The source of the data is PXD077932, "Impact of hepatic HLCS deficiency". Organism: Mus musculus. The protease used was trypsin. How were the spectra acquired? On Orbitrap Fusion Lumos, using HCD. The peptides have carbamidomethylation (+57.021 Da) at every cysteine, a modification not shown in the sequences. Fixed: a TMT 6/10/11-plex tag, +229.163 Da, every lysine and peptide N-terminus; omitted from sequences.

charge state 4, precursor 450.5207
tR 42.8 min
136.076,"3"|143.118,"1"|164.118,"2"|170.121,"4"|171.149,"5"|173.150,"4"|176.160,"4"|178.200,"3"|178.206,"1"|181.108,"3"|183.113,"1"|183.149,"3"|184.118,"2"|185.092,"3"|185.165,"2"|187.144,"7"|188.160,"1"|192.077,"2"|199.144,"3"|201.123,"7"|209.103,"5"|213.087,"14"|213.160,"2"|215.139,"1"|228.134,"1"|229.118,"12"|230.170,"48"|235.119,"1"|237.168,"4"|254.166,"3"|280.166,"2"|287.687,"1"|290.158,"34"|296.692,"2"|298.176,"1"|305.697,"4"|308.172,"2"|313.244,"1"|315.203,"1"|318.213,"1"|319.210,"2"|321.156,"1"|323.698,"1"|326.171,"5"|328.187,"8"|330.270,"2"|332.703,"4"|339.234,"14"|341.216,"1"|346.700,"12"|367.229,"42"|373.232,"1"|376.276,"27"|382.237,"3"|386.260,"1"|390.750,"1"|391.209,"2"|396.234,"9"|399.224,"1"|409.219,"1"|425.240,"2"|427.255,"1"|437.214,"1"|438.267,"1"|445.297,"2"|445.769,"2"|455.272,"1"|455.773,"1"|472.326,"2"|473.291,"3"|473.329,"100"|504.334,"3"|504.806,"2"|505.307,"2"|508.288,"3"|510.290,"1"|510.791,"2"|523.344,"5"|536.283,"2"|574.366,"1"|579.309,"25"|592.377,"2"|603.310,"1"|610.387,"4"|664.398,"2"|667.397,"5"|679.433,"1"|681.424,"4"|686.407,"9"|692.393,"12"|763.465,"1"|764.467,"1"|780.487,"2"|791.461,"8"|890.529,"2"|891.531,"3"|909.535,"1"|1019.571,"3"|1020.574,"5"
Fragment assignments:
mz,ion
376.276,y1
473.329,y2
237.168,y2^2
610.387,y3
305.697,y3^2
681.424,y4
341.216,y4^2
780.487,y5
390.750,y5^2
909.535,y6
455.272,y6^2
504.806,y7^2
367.229,b1
184.118,b1^2
579.309,b3
290.158,b3^2
692.393,b4
346.700,b4^2
791.461,b5
396.234,b5^2
890.529,b6
445.769,b6^2
1019.571,b7
510.290,b7^2
592.377,y3-18
664.398,y4-17
332.703,y4-17^2
763.465,y5-17
382.237,y5-17^2
891.531,y6-18
339.234,a1
171.149,int. VV-28
181.108,int. AH-28
185.092,int. PD-28
185.165,int. LV-28
199.144,int. VV
201.123,int. DL-28
209.103,int. AH
213.087,int. PD
213.160,int. LV
229.118,int. DL
235.119,int. HP
308.172,int. VAH
326.171,int. PDL
328.187,int. DLV
399.224,int. VEVA
425.240,int. PDLV
427.255,int. DLVV
437.214,int. EVAH
230.170,intact tag
455.773,y6^2 iso1
505.307,y7^2 iso1
Suggested sequence: HPDLVVEVAHPK - secure
Elemental formula: C77[13C]8H137N19[15N]2O21
Explained intensity: 81%
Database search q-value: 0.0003
Protein match: Aspartate dehydrogenase domain-containing protein (Aspdh, Q9DCQ2)
Position in protein: 71-82
Observed mass: 1798.054 Da